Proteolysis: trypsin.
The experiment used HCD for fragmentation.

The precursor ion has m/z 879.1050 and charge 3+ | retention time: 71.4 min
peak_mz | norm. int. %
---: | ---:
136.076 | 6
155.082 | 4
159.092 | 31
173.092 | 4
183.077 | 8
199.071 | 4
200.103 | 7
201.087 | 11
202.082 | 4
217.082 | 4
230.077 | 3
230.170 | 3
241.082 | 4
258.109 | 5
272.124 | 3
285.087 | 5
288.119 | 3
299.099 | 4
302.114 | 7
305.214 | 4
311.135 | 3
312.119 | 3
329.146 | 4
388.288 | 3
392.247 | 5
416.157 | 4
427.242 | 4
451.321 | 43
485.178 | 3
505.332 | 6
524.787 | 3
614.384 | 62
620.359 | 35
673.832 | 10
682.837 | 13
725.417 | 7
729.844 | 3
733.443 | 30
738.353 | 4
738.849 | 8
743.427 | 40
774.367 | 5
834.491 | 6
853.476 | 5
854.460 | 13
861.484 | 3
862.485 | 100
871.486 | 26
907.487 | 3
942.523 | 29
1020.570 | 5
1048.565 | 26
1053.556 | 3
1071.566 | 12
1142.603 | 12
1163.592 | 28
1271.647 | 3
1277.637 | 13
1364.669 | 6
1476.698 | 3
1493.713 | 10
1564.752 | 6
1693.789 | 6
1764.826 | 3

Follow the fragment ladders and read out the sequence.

Charge 3+ and m/z 879.1050 put the neutral mass of the precursor at 2634.293 Da.

Reading the y ions from the C-terminus, with water plus a proton (19.018) as the start:
y1 451.321: +432.303 = K(+304.21)
y2 614.384: +163.063 = Y
y3 743.427: +129.043 = E
y4 871.486: +128.059 = Q
y5 942.523: +71.037 = A
y6 1071.566: +129.043 = E
y7 1142.603: +71.037 = A
y8 1271.647: +129.044 = E
How far from the last y ion to MH+? 1363.65 = residues left unassigned

b ions, from the N-terminus, starting at a proton (1.007):
b1 392.247: +391.240 = S with the terminal +304.21
b2 505.332: +113.085 = L/I
b3 620.359: +115.027 = D
b4 733.443: +113.084 = L/I
b5 862.485: +129.042 = E
b6 1048.565: +186.080 = W
b7 1163.592: +115.027 = D
b8 1277.637: +114.045 = N
b9 1364.669: +87.032 = S
b10 1493.713: +129.044 = E
b11 1564.752: +71.039 = A
b12 1693.789: +129.037 = E
b13 1764.826: +71.037 = A

The matched peptide reads [+304.2071]-SLDLEWDNSEAEAQEYK[+304.2071] and has a calculated mass of 2634.295 Da. The masses do not tell L from I, so that choice is not read from the ladders.

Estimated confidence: 99%
Peaks accounted for:
mz,ion
862.485,b5
614.384,y2
451.321,y1
743.427,y3
620.359,b3
159.092,Imm-W
733.443,b4
942.523,y5
1163.592,b7
871.486,y4
1048.565,b6
1277.637,b8
854.460,y4-NH3
1071.566,y6
1142.603,y7
201.087,internal-EA
1493.713,b10
183.077,internal-EA-H2O
200.103,internal-AQ
302.114,internal-WD
725.417,y3-H2O
1364.669,b9
136.076,Imm-Y
1693.789,b12
1564.752,b11
505.332,b2
834.491,a5
392.247,b1
258.109,internal-QE
1020.570,a6
853.476,y4-H2O
202.082,internal-NS
217.082,internal-SE
329.146,internal-EAQ
427.242,y4-H2O(2+)
416.157,internal-WDN
173.092,internal-EA-CO
199.071,internal-SE-H2O
305.214,tag ion
288.119,internal-SEA
1764.826,b13
311.135,internal-EAQ-H2O
230.077,internal-DN
1053.556,y6-H2O
272.124,internal-AEA
1271.647,y8